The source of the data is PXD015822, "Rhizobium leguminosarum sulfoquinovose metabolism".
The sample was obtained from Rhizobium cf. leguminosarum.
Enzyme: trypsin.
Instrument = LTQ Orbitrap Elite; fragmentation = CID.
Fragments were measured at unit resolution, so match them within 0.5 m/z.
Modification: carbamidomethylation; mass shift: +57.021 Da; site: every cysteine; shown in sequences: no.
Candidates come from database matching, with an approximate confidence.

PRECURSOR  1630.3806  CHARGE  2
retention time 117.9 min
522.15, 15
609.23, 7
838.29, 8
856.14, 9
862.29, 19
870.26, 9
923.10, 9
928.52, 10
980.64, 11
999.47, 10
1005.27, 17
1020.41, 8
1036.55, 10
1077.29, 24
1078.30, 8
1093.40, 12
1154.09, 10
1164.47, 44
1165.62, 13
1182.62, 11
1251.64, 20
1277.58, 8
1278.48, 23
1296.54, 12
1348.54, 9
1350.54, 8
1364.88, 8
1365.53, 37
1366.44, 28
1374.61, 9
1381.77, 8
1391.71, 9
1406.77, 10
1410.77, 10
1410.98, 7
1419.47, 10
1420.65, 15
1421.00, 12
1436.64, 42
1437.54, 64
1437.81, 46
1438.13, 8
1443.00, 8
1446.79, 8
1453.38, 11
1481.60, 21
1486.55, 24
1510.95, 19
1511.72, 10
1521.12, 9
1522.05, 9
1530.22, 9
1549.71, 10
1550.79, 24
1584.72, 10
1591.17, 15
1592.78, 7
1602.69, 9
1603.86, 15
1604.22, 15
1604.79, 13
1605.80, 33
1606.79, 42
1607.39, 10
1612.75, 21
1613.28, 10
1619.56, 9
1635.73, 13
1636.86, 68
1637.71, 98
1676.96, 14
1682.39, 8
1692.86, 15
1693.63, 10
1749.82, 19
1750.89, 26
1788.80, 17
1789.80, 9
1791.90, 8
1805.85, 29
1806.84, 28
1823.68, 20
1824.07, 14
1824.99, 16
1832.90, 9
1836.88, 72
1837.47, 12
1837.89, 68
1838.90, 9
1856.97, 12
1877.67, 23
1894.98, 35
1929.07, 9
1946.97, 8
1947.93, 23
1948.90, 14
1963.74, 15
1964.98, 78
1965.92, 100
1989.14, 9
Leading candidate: LSALQTQQQLAIQSLSIANSSSQNILSLFR
Confidence: very strong
Modifications: none
Precursor mass error: -3.2 ppm
Precursor neutral mass: 3258.747 Da
Stretches of unproven order: L1-S2, A3-L4, Q5-Q8, Q9-A11, S22-Q23, N24-L26, S27-R30
Peak annotations: y4 522.15; y7 862.29; b8 870.26; y9 1077.29; y9 iso1 1078.30; b10-H2O 1093.40; y10 1164.47; b11 1182.62; y11 1251.64; b12-H2O 1277.58; b12-NH3 1278.48; y12-NH3 1348.54; y12 1365.53; y12 iso1 1366.44; b13-NH3 1406.77; y13 1436.64; y26 2+ 1438.13; b14 1510.95; y28 2+ 1530.22; y14 1549.71; b15-H2O 1605.80; b15-NH3 1606.79; y15 1636.86; b16-H2O 1692.86; y16 1749.82; b17-H2O 1805.85; b17-H2O iso1 1806.84; b17 1824.07; b17 iso1 1824.99; y17 1836.88; b18 1894.98; y18-H2O 1946.97; y18-NH3 1947.93; y18-NH3 iso1 1948.90; y18 1964.98; y18 iso1 1965.92